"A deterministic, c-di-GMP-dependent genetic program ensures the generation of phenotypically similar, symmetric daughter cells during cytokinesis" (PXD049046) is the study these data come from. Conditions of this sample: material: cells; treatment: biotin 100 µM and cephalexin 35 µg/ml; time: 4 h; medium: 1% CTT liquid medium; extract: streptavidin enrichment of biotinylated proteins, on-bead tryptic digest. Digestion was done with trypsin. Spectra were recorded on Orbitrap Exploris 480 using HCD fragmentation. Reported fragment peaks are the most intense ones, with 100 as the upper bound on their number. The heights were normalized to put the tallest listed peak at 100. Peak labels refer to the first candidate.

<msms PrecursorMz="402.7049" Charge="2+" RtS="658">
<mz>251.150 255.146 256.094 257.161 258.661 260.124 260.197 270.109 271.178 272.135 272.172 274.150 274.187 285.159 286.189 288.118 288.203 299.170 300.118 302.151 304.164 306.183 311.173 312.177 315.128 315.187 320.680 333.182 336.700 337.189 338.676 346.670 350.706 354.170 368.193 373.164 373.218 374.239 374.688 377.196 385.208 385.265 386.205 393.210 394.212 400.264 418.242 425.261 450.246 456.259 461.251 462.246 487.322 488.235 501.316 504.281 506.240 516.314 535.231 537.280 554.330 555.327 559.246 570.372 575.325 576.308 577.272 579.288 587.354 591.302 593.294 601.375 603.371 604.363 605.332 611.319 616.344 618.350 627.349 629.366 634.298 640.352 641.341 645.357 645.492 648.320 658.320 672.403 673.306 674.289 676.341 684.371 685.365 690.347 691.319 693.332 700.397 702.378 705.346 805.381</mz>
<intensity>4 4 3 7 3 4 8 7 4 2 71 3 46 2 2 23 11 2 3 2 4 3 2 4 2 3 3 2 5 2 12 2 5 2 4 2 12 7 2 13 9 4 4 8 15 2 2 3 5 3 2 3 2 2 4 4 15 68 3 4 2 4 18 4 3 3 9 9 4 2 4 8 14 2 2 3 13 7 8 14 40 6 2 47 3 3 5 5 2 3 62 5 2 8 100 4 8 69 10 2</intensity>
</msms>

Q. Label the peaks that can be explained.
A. 377.196: y3 | 506.240: y4 | 577.272: y5 | 634.298: y6 | 691.319: y7 | 299.170: b4 | 559.246: b6 | 488.235: y4-H2O | 673.306: y7-H2O | 674.289: y7-NH3 | 271.178: a4 | 315.128: int. GGAE

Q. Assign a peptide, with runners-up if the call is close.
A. LGGAEMAR (prob. 99%)